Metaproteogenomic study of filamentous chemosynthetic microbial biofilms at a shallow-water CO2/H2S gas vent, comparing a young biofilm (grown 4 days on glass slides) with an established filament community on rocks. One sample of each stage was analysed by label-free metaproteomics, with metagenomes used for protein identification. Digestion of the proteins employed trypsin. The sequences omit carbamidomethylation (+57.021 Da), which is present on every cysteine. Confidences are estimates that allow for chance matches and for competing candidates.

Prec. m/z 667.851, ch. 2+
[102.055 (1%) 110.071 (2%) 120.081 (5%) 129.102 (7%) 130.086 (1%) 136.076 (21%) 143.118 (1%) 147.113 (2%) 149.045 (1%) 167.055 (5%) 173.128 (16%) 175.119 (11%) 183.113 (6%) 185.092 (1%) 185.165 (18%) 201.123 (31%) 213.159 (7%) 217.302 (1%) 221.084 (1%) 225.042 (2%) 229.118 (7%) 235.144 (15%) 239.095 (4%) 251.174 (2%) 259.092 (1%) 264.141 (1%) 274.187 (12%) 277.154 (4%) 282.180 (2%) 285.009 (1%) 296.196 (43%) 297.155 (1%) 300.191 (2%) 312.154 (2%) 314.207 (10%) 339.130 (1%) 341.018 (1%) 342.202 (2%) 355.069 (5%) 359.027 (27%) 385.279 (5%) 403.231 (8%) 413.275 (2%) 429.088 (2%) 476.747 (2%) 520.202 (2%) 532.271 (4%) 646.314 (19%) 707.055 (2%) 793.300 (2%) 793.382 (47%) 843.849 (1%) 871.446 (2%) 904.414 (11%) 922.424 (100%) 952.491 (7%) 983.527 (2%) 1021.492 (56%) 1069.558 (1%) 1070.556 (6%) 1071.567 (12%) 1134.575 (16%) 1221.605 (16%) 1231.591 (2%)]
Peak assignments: 102.055 -> imm. E; 120.081 -> imm. F; 173.128 -> a2; 175.119 -> y1; 183.113 -> b2-H2O; 185.165 -> LV-CO internal; 201.123 -> b2; 213.159 -> LV internal; 229.118 -> VE internal; 259.092 -> EE internal; 274.187 -> y2; 282.180 -> SLV-H2O internal; 296.196 -> b3-H2O; 300.191 -> SLV internal; 314.207 -> b3; 342.202 -> LVE internal; 385.279 -> a4; 403.231 -> y3; 413.275 -> b4; 520.202 -> EFNE internal; 532.271 -> y4; 646.314 -> y5; 793.382 -> y6; 904.414 -> y7-H2O; 922.424 -> y7; 1021.492 -> y8; 1134.575 -> y9; 1221.605 -> y10
Proposed peptides:
- LSLVEFNEEVR (99%)
PTMs: none | Calculated monoisotopic mass: 1333.6878 Da | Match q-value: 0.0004